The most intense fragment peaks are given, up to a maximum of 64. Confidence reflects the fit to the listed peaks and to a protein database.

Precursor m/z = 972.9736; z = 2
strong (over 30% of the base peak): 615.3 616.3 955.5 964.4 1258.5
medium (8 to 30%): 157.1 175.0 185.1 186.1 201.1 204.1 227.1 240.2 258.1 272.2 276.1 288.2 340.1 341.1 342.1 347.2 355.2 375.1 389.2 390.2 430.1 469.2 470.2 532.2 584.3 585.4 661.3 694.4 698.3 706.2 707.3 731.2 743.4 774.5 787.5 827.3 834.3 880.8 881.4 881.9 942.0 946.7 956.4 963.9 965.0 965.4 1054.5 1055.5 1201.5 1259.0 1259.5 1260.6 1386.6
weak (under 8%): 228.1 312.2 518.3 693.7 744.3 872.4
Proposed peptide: ALSTGEKGFGYKGSCFHR, probability 99%
Elemental formula: C86H129N25O25S; Calculated monoisotopic mass: 1943.9312 Da; Mass error: +0.7 ppm; Bond coverage: 11 of 17; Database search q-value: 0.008; Protein's organism: Homo sapiens; Measured neutral mass: 1943.933 Da; Stretches of unproven order: A1-L2, T4-G5, G10-Y11, G13-F16
Peak assignments: y11 at 1258.5, y1 at 175.0, y9 at 1054.5, y6 at 706.2, y16^2+ at 880.8, y9 iso1 at 1055.5, a2 or y1-H2O at 157.1, p-H2O^2+ at 963.9, y10 at 1201.5, y12 at 1386.6, y7 at 834.3, b3 at 272.2, b4-H2O at 355.2, y6 iso1 at 707.3, b5 at 430.1, b2 at 185.1, y12^2+ at 693.7, y2 at 312.2

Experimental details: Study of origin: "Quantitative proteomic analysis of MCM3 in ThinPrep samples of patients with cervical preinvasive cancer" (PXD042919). The sample is from Homo sapiens. Experimental condition: material: cervical cytology cells (ThinPrep liquid-based sample); method: Orbitrap Fusion Lumos, DDA. The proteins underwent trypsin digestion. Expect fragment mass errors of up to 0.5 m/z.